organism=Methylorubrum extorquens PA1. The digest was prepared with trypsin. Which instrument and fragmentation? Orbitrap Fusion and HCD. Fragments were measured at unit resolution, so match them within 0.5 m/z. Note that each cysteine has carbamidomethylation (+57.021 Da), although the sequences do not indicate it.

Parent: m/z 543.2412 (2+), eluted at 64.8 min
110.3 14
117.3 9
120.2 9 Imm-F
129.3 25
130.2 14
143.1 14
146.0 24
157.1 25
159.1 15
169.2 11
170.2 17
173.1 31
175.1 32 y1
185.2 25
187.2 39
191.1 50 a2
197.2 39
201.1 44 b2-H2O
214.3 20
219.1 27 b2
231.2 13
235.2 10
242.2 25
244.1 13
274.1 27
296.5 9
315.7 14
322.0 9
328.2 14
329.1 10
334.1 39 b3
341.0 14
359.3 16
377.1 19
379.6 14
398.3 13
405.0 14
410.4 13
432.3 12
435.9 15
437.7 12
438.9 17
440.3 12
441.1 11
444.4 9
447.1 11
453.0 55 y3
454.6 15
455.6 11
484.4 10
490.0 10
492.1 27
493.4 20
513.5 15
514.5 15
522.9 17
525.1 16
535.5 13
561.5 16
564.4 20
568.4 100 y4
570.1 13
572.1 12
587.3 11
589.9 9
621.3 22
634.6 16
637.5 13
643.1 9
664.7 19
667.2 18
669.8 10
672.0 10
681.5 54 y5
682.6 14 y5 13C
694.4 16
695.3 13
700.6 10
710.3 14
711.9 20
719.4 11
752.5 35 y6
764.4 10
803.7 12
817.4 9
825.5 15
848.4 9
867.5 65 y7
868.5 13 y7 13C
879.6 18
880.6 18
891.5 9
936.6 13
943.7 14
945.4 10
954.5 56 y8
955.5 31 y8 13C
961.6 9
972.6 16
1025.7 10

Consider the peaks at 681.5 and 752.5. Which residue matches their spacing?
Between the peaks lies a gap of 71.0, matching alanine (A), for which the residue mass is 71.0.

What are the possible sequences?
1. MSDALDFMR | firm

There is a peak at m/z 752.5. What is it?
m/z 752.5 represents y6, namely the last 6 residues (ALDFMR), charge 1+.

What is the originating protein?
Phospho-2-dehydro-3-deoxyheptonate aldolase (KEC54_11455, A0AAX3WPV1), residues 206 to 214 (shared; other genes: 2).

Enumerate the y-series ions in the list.
y1, y3, y4, y5, y6, y7 and y8.